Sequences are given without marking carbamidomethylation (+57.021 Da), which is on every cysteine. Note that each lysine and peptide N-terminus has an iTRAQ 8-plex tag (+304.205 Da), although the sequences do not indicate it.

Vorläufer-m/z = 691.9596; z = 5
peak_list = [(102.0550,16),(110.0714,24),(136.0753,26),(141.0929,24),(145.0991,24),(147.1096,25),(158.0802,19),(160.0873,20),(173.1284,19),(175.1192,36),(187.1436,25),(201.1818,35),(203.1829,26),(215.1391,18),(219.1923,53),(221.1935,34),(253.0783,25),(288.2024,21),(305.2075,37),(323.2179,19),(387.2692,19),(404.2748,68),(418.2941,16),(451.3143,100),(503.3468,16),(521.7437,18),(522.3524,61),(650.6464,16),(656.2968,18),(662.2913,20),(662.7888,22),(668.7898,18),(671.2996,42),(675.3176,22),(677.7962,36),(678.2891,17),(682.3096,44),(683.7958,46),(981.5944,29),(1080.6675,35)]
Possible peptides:
#1 QAEAELAEAHDHINDITAQN[Deamidated]GSLTVAK, doubtful
#2 QAEAELAEAHDHIN[Deamidated]DITAQNGSLTVAK, doubtful
These differ only in where the modification sits.
Measured neutral mass: 3454.762 Da
Ions assigned for the leading candidate: y_1+ (451.3143), y_2+ (522.3524), immonium H (110.0714), immonium E (102.0550)

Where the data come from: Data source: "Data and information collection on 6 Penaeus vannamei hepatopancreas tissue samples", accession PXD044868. The specimen is from Penaeus vannamei. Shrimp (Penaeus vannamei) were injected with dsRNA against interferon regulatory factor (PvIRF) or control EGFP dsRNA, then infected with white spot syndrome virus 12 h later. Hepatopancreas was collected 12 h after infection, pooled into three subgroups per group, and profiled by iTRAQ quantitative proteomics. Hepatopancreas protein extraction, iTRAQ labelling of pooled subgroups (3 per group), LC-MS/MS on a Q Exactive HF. Sample details: material: hepatopancreas; treatment: white spot syndrome virus infection; time: 12 h post infection. Digested with trypsin. MS used: Q Exactive HF.